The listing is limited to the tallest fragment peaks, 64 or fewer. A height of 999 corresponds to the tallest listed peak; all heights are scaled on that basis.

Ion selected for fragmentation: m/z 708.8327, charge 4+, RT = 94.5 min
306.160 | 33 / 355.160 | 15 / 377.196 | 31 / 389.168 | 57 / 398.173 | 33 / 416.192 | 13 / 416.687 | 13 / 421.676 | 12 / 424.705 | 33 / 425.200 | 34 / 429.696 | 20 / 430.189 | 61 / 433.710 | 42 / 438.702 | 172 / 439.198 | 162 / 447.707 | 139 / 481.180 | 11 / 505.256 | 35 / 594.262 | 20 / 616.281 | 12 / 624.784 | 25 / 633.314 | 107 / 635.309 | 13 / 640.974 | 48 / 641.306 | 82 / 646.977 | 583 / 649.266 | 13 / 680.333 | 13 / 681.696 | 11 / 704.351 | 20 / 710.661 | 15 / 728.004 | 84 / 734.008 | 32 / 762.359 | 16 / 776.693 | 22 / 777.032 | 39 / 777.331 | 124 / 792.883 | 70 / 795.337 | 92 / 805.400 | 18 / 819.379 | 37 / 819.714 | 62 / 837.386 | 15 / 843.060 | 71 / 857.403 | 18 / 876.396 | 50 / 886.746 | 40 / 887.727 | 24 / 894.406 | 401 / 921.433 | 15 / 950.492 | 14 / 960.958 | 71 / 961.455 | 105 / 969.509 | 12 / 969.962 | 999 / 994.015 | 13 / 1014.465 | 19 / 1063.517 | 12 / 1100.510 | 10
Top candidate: NHNDLNSVPQEPYRFSETAQQAMR - 0.99
Modified residues: none | Precursor mass error: -1.0 ppm | Share of listed intensity explained: 86% | Species: Mus musculus | Precursor neutral mass: 2831.302 Da
Explained peaks:
y16^2+	969.962
y16^3+	646.977
b8	894.406
b8-18^2+	438.702
b8-17^2+	439.198
b8^2+	447.707
b7-18	777.331
y5	633.314
y16-17^2+	961.455
b7	795.337
b22^3+	843.060
y16-18^2+	960.958
y13^2+	792.883
b21^3+ isotope	819.714
b7-18^2+	389.168
b8-18	876.396
b23^3+	886.746
b20^3+ isotope	777.032
b21^3+	819.379
y4	505.256
b7^2+	398.173
y2	306.160
b19^3+	734.008
y3	377.196
b11^2+	624.784
b20^3+	776.693
y6	704.351
b5	594.262
b17^2+	1014.465
y14^2+	857.403
y7	805.400
int PQE	355.160
y15^2+	921.433
b4	481.180
b19^2+	1100.510

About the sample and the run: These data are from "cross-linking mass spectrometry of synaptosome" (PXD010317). The sample is from Mus musculus. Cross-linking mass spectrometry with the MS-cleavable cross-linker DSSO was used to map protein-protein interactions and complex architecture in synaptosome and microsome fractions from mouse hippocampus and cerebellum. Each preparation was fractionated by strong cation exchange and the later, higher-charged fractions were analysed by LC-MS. Sample conditions: run type: fraction series; strain: C57BL/6; material: hippocampus; extract: synaptosome fraction; treatment: DSSO cross-linking; fraction: SCX fraction 19. Enzyme: trypsin. Instrument and fragmentation method: LTQ Orbitrap Elite, CID.